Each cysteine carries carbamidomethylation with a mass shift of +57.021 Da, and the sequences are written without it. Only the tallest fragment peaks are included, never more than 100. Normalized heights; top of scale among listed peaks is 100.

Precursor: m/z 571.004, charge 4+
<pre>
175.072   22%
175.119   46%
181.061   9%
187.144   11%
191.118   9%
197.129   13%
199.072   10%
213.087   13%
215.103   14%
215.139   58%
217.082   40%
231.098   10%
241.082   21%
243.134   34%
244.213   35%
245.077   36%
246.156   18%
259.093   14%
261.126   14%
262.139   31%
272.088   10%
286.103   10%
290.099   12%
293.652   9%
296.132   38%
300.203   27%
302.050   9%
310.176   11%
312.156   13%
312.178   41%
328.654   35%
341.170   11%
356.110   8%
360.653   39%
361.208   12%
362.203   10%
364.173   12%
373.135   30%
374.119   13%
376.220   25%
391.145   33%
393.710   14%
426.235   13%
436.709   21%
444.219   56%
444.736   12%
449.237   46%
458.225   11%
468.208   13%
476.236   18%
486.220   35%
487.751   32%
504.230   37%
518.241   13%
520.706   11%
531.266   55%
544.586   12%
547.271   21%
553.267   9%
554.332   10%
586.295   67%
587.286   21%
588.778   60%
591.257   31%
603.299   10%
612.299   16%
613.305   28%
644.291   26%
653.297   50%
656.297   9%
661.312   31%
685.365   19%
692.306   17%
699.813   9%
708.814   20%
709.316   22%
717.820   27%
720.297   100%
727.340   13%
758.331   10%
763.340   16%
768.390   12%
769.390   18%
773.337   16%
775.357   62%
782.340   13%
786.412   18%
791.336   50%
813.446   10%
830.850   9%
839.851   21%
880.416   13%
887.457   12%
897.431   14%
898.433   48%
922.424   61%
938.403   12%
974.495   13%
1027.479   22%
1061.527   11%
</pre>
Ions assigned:
b2 175.072
y1 175.119
b3-H2O 272.088
b3 290.099
y4++ 293.652
y2 312.178
internal-DEE-H2O 356.110
b4-H2O 373.135
internal-DEE 374.119
b4 391.145
y6++ 393.710
y3 449.237
a5 476.236
b5-H2O 486.220
y8++ 487.751
b5 504.230
y9++ 531.266
y4 586.295
y10++ 588.778
b6 603.299
y11-H2O++ 644.291
y11++ 653.297
y5 685.365
y12-H2O++ 708.814
y12-H2O++ M+1 709.316
y12++ 717.820
y6-NH3 769.390
y13-H2O++ 773.337
y13++ 782.340
y6 786.412
y14-H2O++ 830.850
y14++ 839.851
y7 887.457
y8 974.495
y9 1061.527
Peptide matches:
  SSDTLVDEEEDSSTTVHHHR - 99%
Theoretical neutral mass: 2279.9891 Da; Share of listed intensity explained: 38%; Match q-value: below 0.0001; Protein: Uncharacterized protein (EHI_177190, C4LY33); Observed mass: 2279.987 Da; Order not fixed by the main ion series: none
Another precursor seems to contribute: RSEAM(ox)EAFNNGEVDK, charge 3, m/z 571.59; its peaks: y2 262.139, y3 361.208, b4 444.219, y5 547.271, b5 591.257, y6 661.312, b6 720.297, y7 775.357, b7 791.336, y8 922.424, b8 938.403

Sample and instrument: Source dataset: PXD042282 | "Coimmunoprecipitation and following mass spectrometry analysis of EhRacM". The sample analysed here came from Entamoeba histolytica HM-1:IMSS. Sample details: strain: HM-1:IMSS; material: trophozoites; genotype: HA-EhRacM overexpression; treatment: DSP crosslinking; medium: BIS medium; extract: anti-HA co-immunoprecipitation eluate. For digestion, trypsin was used. Spectrometer: Orbitrap Fusion Lumos.